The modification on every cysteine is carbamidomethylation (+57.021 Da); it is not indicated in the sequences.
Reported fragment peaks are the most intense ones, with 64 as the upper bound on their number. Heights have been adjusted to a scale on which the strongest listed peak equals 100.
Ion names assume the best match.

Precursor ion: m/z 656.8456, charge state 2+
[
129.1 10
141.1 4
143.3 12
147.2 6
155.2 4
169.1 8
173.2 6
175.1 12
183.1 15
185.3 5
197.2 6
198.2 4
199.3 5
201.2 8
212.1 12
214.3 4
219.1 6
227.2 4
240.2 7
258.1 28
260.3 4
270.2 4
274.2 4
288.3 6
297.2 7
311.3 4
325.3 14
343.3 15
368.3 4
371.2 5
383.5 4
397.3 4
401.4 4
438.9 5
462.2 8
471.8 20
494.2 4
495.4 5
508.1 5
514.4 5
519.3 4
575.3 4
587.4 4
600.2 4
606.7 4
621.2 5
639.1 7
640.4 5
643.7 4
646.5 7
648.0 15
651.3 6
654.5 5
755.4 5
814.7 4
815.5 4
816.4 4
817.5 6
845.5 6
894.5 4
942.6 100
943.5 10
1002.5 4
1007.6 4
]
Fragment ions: y1 at 175.1, y4 at 462.2, y5 at 575.3, y6 at 646.5, y8 at 845.5, y9 at 942.6, y9²⁺ at 471.8, b2 at 201.2, b3 at 258.1, b4 at 371.2, b2-H2O at 183.1, b3-H2O at 240.2, a2 at 173.2, a4 or y3-H2O at 343.3, p-H2O²⁺ at 648.0, y9 13C at 943.5
Putative peptide: EAGIPAQALTADR (confidence 0.99)
Calculated mass: 1311.6783 Da
Precursor mass error: -1.2 ppm
Bond coverage: 8 of 12
Precursor neutral mass: 1311.677 Da
Order not shown by the fragments: E1-A2, A6-Q7, T10-D12

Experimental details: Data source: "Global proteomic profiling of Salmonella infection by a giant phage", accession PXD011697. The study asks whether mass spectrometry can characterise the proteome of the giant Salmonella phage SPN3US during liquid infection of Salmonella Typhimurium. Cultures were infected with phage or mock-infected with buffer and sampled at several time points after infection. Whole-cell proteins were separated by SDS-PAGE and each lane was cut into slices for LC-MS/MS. The peptides result from digestion with trypsin. Data were collected on Orbitrap Fusion Lumos. The fragment scans are low resolution (about ±0.5 m/z).